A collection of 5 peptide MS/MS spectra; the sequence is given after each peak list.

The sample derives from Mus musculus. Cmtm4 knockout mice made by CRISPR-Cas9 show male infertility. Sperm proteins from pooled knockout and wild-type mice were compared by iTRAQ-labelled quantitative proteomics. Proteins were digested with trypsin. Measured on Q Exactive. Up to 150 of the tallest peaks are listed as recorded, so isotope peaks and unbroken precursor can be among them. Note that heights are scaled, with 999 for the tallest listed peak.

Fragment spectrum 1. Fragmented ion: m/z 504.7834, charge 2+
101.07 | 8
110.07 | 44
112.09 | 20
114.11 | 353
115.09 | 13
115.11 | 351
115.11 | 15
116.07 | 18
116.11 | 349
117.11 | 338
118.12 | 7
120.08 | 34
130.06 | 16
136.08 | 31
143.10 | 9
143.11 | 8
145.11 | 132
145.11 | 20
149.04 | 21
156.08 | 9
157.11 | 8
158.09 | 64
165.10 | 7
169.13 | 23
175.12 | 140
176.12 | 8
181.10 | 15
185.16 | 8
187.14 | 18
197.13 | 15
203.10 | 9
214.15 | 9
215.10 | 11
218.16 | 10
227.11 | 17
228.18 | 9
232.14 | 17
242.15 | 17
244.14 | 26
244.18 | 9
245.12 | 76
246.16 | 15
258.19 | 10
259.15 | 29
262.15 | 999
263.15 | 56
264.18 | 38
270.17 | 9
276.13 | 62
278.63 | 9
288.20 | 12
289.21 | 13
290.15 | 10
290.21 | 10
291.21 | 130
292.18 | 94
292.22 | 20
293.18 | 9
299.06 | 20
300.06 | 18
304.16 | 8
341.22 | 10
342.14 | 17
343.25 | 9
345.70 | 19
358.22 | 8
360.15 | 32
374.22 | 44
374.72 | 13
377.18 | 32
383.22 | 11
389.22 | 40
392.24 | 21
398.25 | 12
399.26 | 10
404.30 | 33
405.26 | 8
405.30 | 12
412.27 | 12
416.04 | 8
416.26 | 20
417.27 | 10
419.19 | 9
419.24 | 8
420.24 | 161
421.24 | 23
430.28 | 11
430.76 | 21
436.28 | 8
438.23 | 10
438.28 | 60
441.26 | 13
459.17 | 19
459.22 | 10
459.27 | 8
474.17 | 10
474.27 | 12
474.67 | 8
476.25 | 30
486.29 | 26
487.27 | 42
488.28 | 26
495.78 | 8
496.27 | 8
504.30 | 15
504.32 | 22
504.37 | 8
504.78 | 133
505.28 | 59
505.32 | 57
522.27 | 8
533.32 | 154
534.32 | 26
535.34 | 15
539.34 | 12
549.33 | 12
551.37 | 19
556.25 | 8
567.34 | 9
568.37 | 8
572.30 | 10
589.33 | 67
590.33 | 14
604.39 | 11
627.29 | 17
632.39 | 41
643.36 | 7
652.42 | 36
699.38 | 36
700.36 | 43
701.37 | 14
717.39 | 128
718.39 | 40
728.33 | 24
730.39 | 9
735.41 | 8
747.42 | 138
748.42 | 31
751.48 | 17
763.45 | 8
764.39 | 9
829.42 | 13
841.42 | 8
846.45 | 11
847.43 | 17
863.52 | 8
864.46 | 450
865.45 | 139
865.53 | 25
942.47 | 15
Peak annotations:
y1: 175.12
y2: 262.15
y3: 377.18
y4: 476.25
y5: 589.33
y6: 717.39
b1: 292.18
b2: 420.24
b3: 533.32
b4: 632.39
b5: 747.42
y1-H2O: 157.11
y1-NH3: 158.09
y2-H2O: 244.14
y2-NH3: 245.12
y3-NH3: 360.15
y4-NH3: 459.22
y5-NH3: 572.30
y6-H2O: 699.38
y6-NH3: 700.36
b5-NH3: 730.39
a1: 264.18
a2: 392.24
a4: 604.39
precursor-H2O^2: 495.78
precursor-NH3^2: 496.27
precursor^2: 504.78
int(QL-CO): 214.15
int(VD): 215.10
int(QL): 242.15
int(QLV): 341.22
immonium Q: 101.07
immonium R-NH3: 112.09
immonium F: 120.08
whole tag: 145.11
tag reporter: 114.11
tag reporter: 115.11
tag reporter: 115.11
tag reporter: 116.11
tag reporter: 117.11
tag reporter+i: 118.12
y1+i: 176.12
y2+i: 263.15
b1+i: 293.18
b2+i: 421.24
precursor^2+i: 505.28
b3+i: 534.32
y5+i: 590.33
y6-NH3+i: 701.37
y6+i: 718.39
b5+i: 748.42
Call: [iTRAQ4plex]-FQLVDSR (0.99)
Calculated monoisotopic mass: 1007.5522 Da | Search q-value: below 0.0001 | Protein: Thiosulfate sulfurtransferase (Tst, P52196)

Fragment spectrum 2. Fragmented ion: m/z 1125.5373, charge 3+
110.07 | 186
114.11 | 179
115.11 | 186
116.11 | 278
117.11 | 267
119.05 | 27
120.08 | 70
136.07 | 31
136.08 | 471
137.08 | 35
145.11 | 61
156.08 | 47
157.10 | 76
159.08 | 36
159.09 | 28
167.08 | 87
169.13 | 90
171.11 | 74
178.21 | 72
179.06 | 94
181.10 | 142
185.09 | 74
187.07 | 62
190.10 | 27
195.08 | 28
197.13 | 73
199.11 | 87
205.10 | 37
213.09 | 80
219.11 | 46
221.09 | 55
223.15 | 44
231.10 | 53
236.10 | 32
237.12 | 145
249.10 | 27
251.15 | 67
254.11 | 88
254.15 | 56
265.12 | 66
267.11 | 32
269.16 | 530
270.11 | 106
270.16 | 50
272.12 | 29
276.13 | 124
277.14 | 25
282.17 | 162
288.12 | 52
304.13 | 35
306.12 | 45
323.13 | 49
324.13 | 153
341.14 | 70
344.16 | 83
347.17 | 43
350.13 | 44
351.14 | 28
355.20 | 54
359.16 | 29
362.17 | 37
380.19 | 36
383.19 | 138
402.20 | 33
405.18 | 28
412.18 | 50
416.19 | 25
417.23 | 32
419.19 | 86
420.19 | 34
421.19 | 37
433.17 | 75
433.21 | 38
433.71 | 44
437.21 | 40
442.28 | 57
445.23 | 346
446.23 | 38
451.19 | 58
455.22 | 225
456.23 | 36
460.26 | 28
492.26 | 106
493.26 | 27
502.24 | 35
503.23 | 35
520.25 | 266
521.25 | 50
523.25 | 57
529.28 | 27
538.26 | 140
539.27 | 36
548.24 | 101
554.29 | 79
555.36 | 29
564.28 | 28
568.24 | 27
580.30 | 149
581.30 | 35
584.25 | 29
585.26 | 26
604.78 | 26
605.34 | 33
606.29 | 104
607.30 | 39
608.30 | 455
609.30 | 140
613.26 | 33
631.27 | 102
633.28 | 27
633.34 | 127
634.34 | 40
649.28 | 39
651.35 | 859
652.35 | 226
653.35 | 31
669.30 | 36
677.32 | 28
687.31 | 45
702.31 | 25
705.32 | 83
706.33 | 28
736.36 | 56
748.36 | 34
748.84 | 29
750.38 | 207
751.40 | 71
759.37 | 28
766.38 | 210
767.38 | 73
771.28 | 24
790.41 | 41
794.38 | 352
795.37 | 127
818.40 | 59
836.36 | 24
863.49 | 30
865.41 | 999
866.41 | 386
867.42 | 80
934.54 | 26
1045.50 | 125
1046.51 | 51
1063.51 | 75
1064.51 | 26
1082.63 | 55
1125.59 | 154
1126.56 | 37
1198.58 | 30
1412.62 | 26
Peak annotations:
y2: 269.16
y4: 455.22
y5: 554.29
y6: 651.35
y8: 863.49
y9: 934.54
y12^2: 605.34
b1: 282.17
b2: 445.23
b3: 608.30
b4: 794.38
b5: 865.41
b5^2: 433.21
b7: 1063.51
b10: 1412.62
y2-H2O: 251.15
y3-H2O: 380.19
y4-H2O: 437.21
y4-H2O^2: 219.11
y6-H2O: 633.34
b7-H2O: 1045.50
b7-H2O^2: 523.25
b8-H2O^2: 604.78
a2: 417.23
a3: 580.30
a4: 766.38
int(VG): 157.10
int(SA): 159.08
int(PS-H2O): 167.08
int(VP-CO): 169.13
int(PT-CO): 171.11
int(PT-H2O): 181.10
int(PS): 185.09
int(GE): 187.07
int(VP): 197.13
int(PT): 199.11
int(GF): 205.10
int(ET-H2O): 213.09
int(YG): 221.09
int(ET): 231.10
int(TY-CO): 237.12
int(EH-H2O): 249.10
int(PSS-H2O): 254.11
int(PVG): 254.15
int(TY): 265.12
int(EH): 267.11
int(GET-H2O): 270.11
int(PSS): 272.12
int(AGF): 276.13
int(GET): 288.12
int(GEH-H2O): 306.12
int(GEH): 324.13
int(PTY-H2O): 344.16
int(AGFA): 347.17
int(YGE): 350.13
int(PSSS): 359.16
int(PTY): 362.17
int(PVGE): 383.19
int(PTYG): 419.19
int(YWA): 421.19
int(WAPT): 456.23
int(PVGEH): 520.25
int(PTYGE): 548.24
int(YYWA): 584.25
int(PTYGET): 649.28
immonium H: 110.07
immonium F: 120.08
immonium Y: 136.08
immonium W: 159.09
whole tag: 145.11
tag reporter: 114.11
tag reporter: 115.11
tag reporter: 116.11
tag reporter: 117.11
immonium Y+i: 137.08
y2+i: 270.16
int(AGF)+i: 277.14
b2+i: 446.23
int(PVGEH)+i: 521.25
a3+i: 581.30
b3+i: 609.30
y6-H2O+i: 634.34
y6+i: 652.35
y6+2i: 653.35
a4+i: 767.38
b4+i: 795.37
b5+i: 866.41
b5+2i: 867.42
b7-H2O+i: 1046.51
b7+i: 1064.51
Call: [iTRAQ4plex]-HYYWAPTYGETYMPSSSAGFALVPVGEHL (0.90)
Calculated monoisotopic mass: 3373.5876 Da | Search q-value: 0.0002 | Protein: Leucine-rich repeat-containing protein 34 (Lrrc34, Q9DAM1)

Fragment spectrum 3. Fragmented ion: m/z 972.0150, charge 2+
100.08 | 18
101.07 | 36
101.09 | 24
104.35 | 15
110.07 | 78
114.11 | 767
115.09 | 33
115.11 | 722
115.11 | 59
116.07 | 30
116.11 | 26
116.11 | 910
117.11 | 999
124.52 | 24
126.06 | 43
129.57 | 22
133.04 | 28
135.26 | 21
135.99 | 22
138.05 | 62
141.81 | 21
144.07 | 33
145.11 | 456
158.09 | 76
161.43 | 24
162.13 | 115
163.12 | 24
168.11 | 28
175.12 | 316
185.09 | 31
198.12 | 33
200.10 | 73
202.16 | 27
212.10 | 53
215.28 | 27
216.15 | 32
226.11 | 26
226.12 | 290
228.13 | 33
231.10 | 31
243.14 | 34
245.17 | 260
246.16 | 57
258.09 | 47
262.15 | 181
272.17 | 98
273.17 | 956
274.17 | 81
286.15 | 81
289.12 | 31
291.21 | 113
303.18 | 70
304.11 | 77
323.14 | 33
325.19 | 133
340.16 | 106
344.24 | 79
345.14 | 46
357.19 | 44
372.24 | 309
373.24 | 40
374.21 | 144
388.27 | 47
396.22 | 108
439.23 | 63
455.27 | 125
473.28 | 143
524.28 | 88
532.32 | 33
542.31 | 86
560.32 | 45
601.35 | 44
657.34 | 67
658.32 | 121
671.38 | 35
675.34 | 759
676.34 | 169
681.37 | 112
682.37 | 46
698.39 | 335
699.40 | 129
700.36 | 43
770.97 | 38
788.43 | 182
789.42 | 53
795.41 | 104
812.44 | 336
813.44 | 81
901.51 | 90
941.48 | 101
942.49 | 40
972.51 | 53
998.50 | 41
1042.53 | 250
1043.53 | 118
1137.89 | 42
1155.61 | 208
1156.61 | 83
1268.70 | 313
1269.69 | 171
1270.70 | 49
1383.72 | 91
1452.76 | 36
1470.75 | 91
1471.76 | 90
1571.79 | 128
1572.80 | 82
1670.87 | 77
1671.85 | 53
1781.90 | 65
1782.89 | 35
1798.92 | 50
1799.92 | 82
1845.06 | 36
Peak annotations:
y1: 175.12
y2: 303.18
y3: 374.21
y5: 601.35
y6: 698.39
y7: 812.44
y8: 941.48
y9: 1042.53
y10: 1155.61
y11: 1268.70
y12: 1383.72
y14: 1571.79
y15: 1670.87
b1: 273.17
b2: 372.24
b3: 473.28
b4: 560.32
b5: 675.34
b6: 788.43
b7: 901.51
b12: 1470.75
y1-NH3: 158.09
y2-NH3: 286.15
y3-NH3: 357.19
y6-NH3: 681.37
y7-NH3: 795.41
b3-H2O: 455.27
b4-H2O: 542.31
b5-H2O: 657.34
b5-NH3: 658.32
a1: 245.17
a2: 344.24
a4: 532.32
int(PQ-CO): 198.12
int(AQ): 200.10
int(NP): 212.10
int(PQ): 226.12
int(QV): 228.13
int(TE): 231.10
int(TSD): 304.11
int(PQV): 325.19
int(NPQ): 340.16
int(TEN): 345.14
int(PQVA): 396.22
int(NPQV): 439.23
int(PQVAQ): 524.28
immonium Q: 101.07
whole tag: 145.11
tag reporter: 114.11
tag reporter: 115.11
tag reporter: 115.11
tag reporter: 116.11
tag reporter: 116.11
tag reporter: 117.11
b1+i: 274.17
b2+i: 373.24
b5+i: 676.34
y6-NH3+i: 682.37
y6+i: 699.40
b6+i: 789.42
y7+i: 813.44
y8+i: 942.49
y9+i: 1043.53
y10+i: 1156.61
y11+i: 1269.69
y11+2i: 1270.70
b12+i: 1471.76
y14+i: 1572.80
Call: [iTRAQ4plex]-QVTSDLLTENPQVAQR (0.99)
Calculated monoisotopic mass: 1942.0242 Da | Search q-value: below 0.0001 | Protein: RIB43A-like with coiled-coils protein 1 (Ribc1, Q9D0B8)

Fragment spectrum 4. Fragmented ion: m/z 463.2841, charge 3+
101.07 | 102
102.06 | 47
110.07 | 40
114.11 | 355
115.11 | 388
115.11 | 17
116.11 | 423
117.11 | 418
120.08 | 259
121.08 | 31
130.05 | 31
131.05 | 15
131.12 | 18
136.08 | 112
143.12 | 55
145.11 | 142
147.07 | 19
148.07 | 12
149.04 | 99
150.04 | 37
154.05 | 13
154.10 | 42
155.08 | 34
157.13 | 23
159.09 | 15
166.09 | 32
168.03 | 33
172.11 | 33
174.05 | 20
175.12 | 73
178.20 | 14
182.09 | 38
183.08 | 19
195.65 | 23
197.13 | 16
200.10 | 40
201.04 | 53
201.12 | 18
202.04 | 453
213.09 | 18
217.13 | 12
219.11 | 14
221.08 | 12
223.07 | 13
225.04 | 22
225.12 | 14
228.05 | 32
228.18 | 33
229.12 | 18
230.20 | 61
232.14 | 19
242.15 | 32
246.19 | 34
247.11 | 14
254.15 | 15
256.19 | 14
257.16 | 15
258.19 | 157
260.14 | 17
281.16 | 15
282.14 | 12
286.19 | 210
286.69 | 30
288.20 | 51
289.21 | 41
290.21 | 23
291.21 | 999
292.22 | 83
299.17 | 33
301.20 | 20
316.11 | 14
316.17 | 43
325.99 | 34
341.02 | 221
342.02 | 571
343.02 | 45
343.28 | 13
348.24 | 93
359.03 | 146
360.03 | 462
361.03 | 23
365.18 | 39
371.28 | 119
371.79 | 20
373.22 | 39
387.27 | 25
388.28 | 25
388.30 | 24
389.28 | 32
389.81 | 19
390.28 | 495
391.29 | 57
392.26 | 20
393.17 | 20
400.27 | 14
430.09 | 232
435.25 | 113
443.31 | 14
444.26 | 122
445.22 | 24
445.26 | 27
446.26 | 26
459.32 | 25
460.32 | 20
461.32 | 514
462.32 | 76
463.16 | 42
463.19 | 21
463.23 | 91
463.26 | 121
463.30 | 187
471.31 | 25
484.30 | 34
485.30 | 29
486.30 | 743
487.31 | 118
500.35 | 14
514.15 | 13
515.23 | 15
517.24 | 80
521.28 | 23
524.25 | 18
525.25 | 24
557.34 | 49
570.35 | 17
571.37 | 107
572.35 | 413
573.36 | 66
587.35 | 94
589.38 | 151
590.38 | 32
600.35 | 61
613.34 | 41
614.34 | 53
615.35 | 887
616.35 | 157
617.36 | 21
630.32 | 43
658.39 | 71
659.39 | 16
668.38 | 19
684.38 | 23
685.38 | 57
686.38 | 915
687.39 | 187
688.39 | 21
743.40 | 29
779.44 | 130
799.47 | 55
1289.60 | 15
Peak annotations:
y1: 291.21
y2: 390.28
y2^2: 195.65
y3: 461.32
y4: 589.38
b1: 258.19
b2: 371.28
b3: 486.30
b4: 615.35
b5: 686.38
b6: 799.47
y3-H2O: 443.31
y4-H2O: 571.37
y4-NH3: 572.35
b5-H2O: 668.38
a1: 230.20
a2: 343.28
a4: 587.35
a5: 658.39
int(QA-CO): 172.11
int(QA): 200.10
int(LD-CO): 201.12
int(LD): 229.12
int(IQ): 242.15
int(QAV): 299.17
int(DEA): 316.11
immonium Q: 101.07
immonium E: 102.06
whole tag: 145.11
tag reporter: 114.11
tag reporter: 115.11
tag reporter: 115.11
tag reporter: 116.11
tag reporter: 117.11
y1+i: 292.22
y2+i: 391.29
y3+i: 462.32
b3+i: 487.31
y4-NH3+i: 573.36
y4+i: 590.38
b4+i: 616.35
b4+2i: 617.36
a5+i: 659.39
b5+i: 687.39
b5+2i: 688.39
Call: [iTRAQ4plex]-LLDEAIQAVK[iTRAQ4plex] (0.99)
Calculated monoisotopic mass: 1386.8326 Da | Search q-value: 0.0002 | Protein: Vacuolar protein sorting-associated protein 35 (Vps35, Q9EQH3)

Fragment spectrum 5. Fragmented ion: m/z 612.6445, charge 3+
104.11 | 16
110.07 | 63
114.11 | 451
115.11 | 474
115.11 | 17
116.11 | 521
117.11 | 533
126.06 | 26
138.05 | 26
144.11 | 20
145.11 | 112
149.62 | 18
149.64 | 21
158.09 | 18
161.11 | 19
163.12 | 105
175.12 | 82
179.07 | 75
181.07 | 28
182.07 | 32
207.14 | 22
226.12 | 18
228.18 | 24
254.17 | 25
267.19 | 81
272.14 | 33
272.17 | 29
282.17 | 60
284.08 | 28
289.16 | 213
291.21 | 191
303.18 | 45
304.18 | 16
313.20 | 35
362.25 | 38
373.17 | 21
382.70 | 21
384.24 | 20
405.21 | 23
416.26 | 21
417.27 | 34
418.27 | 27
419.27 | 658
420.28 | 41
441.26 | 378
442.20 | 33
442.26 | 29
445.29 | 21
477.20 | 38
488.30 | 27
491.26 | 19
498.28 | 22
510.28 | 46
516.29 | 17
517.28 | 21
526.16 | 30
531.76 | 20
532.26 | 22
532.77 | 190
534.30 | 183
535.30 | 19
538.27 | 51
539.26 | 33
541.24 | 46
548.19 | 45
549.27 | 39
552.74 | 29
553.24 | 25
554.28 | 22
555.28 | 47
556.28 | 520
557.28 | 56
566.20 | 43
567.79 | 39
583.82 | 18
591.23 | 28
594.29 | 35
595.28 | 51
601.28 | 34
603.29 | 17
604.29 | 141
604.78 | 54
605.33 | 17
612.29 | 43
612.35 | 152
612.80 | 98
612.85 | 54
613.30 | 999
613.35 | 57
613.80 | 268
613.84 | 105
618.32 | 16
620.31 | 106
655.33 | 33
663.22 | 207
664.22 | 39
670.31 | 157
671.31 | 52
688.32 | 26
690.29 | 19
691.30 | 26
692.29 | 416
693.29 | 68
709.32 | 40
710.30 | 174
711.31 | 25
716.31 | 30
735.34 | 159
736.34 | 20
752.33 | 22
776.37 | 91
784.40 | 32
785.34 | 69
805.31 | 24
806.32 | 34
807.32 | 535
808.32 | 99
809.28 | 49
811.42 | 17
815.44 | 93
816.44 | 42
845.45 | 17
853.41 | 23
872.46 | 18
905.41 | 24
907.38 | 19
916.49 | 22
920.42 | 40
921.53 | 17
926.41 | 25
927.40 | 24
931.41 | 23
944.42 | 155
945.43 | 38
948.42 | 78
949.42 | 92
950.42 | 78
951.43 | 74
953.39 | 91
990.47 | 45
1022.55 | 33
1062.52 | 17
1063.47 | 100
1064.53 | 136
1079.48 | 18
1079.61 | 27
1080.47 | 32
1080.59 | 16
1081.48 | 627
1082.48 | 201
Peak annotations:
y1: 175.12
y5: 491.26
y8: 815.44
y9: 916.49
b1: 282.17
b5: 655.33
y1-NH3: 158.09
a1: 254.17
immonium H: 110.07
whole tag: 145.11
tag reporter: 114.11
tag reporter: 115.11
tag reporter: 115.11
tag reporter: 116.11
tag reporter: 117.11
y8+i: 816.44
Call: [iTRAQ4plex]-HTGTNHQTPQVSATGR (0.90)
Calculated monoisotopic mass: 1834.9156 Da | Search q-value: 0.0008 | Protein: Receptor accessory protein 6 (Reep6, D3YTR1)